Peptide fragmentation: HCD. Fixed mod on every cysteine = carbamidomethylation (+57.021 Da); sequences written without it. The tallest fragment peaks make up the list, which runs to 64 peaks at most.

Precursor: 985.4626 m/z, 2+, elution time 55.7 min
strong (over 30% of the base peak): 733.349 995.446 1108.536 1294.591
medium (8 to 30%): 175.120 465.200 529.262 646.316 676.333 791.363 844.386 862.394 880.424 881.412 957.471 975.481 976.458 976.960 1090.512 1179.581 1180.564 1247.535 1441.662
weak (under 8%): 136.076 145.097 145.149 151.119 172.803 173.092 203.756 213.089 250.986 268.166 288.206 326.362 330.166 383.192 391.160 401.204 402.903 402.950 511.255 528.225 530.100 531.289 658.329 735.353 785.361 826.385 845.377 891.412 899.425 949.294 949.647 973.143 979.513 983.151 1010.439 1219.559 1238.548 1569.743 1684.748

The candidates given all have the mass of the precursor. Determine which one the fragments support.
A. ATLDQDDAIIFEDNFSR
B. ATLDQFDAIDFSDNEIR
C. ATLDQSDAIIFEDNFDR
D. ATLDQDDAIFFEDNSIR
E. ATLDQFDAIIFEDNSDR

The peptide is ATLDQFDAIDFSDNEIR (B).

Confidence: almost certain, 99%
Matched peaks: 995.446 [y8]; 733.349 [y6]; 1294.591 [y11]; 1108.536 [y9]; 1441.662 [y12]; 1179.581 [y10]; 880.424 [y7]; 976.960 [precursor-NH3^2]; 975.481 [b9]; 976.458 [precursor-H2O^2]; 862.394 [b8]; 957.471 [b9-H2O]; 529.262 [b5]; 791.363 [b7]; 175.120 [y1]; 646.316 [y5]; 844.386 [b8-H2O]; 676.333 [b6]; 1090.512 [b10]; 785.361 [y13^2]; 401.204 [b4]; 845.377 [b8-NH3]; 531.289 [y4]; 1569.743 [y13]; 268.166 [b3-H2O]; 1684.748 [y14]; 899.425 [y15^2]; 173.092 [b2]; 1219.559 [b11-H2O]; 658.329 [b6-H2O]; 511.255 [b5-H2O]; 391.160 [internal DQF]; 330.166 [internal TLD]; 383.192 [b4-H2O]; 288.206 [y2]; 145.097 [a2]